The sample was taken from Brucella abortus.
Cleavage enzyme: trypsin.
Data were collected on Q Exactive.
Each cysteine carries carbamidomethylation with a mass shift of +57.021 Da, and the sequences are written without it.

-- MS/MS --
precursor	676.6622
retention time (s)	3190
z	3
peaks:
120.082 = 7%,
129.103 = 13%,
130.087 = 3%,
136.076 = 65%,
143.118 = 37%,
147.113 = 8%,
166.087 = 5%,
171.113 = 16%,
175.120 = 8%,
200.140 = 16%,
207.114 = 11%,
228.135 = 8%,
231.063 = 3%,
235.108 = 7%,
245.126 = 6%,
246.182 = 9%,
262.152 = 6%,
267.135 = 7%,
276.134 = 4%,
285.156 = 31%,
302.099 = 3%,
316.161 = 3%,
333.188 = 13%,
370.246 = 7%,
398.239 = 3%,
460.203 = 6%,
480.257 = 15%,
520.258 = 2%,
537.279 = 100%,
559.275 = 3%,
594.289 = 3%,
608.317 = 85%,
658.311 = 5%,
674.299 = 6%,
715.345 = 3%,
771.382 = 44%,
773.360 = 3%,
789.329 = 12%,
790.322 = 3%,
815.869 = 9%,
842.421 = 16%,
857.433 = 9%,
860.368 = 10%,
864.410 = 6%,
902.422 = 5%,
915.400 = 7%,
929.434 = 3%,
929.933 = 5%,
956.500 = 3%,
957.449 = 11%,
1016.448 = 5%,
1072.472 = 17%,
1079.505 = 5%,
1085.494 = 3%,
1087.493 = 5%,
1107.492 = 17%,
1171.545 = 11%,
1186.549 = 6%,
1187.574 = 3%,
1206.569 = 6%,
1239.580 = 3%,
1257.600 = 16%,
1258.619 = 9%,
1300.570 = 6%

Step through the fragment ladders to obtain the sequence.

Charge 3+ and m/z 676.6622 put the neutral mass of the precursor at 2026.965 Da.

y ladder as read from the C-terminus, with water plus a proton (19.018) as the base:
y1 175.120: +156.102 = R
y2 262.152: +87.032 = S
y3 333.188: +71.036 = A
y4 480.257: +147.069 = F
y5 537.279: +57.022 = G
y6 608.317: +71.038 = A
y7 771.382: +163.065 = Y
y8 842.421: +71.039 = A
y9 957.449: +115.028 = D
y10 1072.472: +115.023 = D
y11 1171.545: +99.073 = V
y12 1300.570: +129.025 = E
Difference between MH+ and the last y ion: 727.40 = a gap that this step does not resolve

b ions: N-terminus first, starting mass one proton (1.007):
b2 171.113: +170.106 = perhaps A + V, or G + L/I (order unknown)
b3 285.156: +114.043 = N
b4 398.239: +113.083 = L/I
b(n) 857.433: +459.194 = a gap that this step does not resolve
b(n) 956.500: +99.067 = V
b(n) 1186.549: +230.049 = tentatively D + D
b(n) 1257.600: +71.051 = A

Joining the ladders at b 398.239 and y 1300.570: 330.17 = a gap that this step does not resolve

Combined: [gap 170.106]NL[gap 330.17]EVDDAYAGFASR. These steps give only the mass of each gap. Read L as L or I.

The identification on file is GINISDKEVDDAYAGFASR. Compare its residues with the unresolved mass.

GI accounts for the 170.106 gap (calc. 170.106).
SDK accounts for the 330.17 gap (calc. 330.154).
Calculated mass 2026.960 Da; observed 2026.965 Da.

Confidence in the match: near certain
Peaks accounted for:
175.120	y1
262.152	y2
333.188	y3
480.257	y4
537.279	y5
608.317	y6
771.382	y7
842.421	y8
957.449	y9
1072.472	y10
1171.545	y11
1300.570	y12
815.869	y15^2
929.434	y17^2
171.113	b2
285.156	b3
398.239	b4
857.433	b8
956.500	b9
1186.549	b11
1257.600	b12
245.126	y2-NH3
316.161	y3-NH3
520.258	y5-NH3
1239.580	b12-H2O
143.118	a2
370.246	a4
200.140	int IN-CO
207.114	int AY-CO
228.135	int IN
231.063	int DD
235.108	int AY
276.134	int AGF
302.099	int DDA
460.203	int SDKE
120.082	imm. F
136.076	imm. Y
929.933	y17^2 iso1